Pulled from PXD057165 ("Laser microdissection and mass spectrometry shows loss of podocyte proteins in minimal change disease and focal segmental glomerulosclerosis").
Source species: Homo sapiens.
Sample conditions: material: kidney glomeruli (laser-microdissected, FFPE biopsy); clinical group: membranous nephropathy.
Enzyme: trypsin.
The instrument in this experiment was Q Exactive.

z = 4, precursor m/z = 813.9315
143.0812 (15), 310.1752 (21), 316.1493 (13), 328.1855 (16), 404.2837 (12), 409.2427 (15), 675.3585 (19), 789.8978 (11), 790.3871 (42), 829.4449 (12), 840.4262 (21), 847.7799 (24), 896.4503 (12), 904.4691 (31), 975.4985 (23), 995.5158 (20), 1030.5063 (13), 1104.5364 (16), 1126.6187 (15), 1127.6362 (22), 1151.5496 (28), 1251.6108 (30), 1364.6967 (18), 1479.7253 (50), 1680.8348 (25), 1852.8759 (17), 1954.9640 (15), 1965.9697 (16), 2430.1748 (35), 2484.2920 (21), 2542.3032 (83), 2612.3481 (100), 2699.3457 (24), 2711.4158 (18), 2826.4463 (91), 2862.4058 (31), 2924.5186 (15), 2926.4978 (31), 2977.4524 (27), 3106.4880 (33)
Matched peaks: y(22) (2484.29), y(23)(3+) (847.78), y(24) (2612.35), y(25) (2711.42), y(25)(3+) (904.47), y(26) (2826.45), b(3) (328.19), b(3)-H2O (310.18), b(4)-H2O (409.24), int TVD (316.15)
Call: (ac)-ALTVDVAGPAPWGFRITGGRDFHTPIMVTK
Probability: 60%
Runners-up: another sequence or form [40%]
Precursor neutral mass: 3251.697 Da